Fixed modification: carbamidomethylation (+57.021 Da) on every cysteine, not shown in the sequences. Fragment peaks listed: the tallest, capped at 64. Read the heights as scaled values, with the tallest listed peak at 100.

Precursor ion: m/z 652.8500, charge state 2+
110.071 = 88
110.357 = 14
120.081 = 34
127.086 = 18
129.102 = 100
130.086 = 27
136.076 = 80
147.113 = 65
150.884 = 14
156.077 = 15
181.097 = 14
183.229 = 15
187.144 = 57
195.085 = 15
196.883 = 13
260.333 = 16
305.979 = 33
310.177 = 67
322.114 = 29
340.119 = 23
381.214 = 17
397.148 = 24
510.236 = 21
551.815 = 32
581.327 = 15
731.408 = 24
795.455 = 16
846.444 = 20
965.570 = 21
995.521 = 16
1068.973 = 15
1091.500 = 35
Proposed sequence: SDHGLLTTVAYK (99%)
Mods: none | Chemical formula: C58H93N15O19 | Monoisotopic mass: 1303.6772 Da | Mass error: +6.3 ppm | Explained intensity: 65% | Specificity: one end was not made by the enzyme | Stretches of unproven order: S1-D2, L6-T7, T8-V9
Peak assignments:
* 147.113 = y(1)+
* 310.177 = y(2)+
* 381.214 = y(3)+
* 581.327 = y(5)+
* 795.455 = y(7)+
* 965.570 = y(9)+
* 551.815 = y(10)++
* 340.119 = b(3)+
* 397.148 = b(4)+
* 510.236 = b(5)+
* 995.521 = b(10)+
* 129.102 = y(1)-H2O+
* 130.086 = y(1)-NH3+
* 322.114 = b(3)-H2O+
* 110.071 = Imm-H
* 136.076 = Imm-Y

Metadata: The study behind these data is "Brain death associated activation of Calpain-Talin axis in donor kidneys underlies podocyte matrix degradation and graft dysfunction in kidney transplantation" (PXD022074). The sample analysed here came from Homo sapiens. Recorded for this sample: run type: fraction series; material: kidney cortex biopsy, pooled; fraction: gel slice 19. Proteins were digested with trypsin. Instrument used: Q Exactive HF.